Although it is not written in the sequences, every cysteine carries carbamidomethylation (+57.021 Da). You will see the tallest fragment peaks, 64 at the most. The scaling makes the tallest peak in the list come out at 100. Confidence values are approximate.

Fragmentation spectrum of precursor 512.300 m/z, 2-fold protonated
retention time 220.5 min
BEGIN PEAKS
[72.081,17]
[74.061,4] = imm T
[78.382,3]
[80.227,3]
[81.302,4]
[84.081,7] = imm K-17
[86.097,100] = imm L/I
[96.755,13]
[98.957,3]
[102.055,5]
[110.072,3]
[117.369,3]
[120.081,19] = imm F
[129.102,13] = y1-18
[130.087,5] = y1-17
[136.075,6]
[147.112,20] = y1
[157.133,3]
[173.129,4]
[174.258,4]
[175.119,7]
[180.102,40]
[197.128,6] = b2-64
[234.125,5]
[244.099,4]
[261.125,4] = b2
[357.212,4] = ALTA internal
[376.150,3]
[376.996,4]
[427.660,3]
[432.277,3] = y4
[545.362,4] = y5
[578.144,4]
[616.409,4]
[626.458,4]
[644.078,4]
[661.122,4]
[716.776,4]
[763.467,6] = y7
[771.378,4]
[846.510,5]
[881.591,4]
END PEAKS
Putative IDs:
  IM(ox)FALTAIK	very strong
PTMs: oxidation on M2; Intensity explained: 53%; Cleavages seen: 4 of 8; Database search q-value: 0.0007; Protein: Small ribosomal subunit protein uS13 (TRIADDRAFT_35456, B3RN79); Position in protein: 27-35; Observed mass: 1022.585 Da; Stretches of unproven order: I1-M2, F3-A4, T6-I8

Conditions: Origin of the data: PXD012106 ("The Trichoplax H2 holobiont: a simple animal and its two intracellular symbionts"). Sample: Trichoplax sp. H2. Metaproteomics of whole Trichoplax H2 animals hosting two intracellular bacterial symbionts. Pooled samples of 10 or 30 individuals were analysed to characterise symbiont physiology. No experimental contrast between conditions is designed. Conditions of this sample: material: whole animals. Peptides were generated by digestion with trypsin. Data were collected with HCD fragmentation on Q Exactive.